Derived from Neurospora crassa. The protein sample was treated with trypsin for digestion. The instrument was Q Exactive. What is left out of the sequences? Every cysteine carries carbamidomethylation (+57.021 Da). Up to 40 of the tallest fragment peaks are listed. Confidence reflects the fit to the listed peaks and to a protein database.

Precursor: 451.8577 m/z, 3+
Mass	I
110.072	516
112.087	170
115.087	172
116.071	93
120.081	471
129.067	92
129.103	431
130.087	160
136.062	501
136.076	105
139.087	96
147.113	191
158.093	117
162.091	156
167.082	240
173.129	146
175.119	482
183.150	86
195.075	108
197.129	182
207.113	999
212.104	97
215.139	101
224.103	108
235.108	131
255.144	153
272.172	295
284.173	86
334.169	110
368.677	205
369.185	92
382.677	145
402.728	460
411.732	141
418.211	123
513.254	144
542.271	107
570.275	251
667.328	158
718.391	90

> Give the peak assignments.
175.12: y1+; 513.25: y5+; 570.28: y6+; 667.33: y7+; 334.17: y7++; 235.11: b2+; 158.09: y1-NH3+; 368.68: y8-H3PO4++; 418.21: y9-H3PO4++; 207.11: a2+; 212.10: int(PGG); 110.07: imm H; 112.09: imm R-NH3; 120.08: imm F

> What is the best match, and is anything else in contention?
SFADVS(ph)PGGSHGR
How sure: 99%

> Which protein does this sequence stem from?
General amino-acid permease GAP1 (NCU05830, Q7S5L3), residues 52 to 64.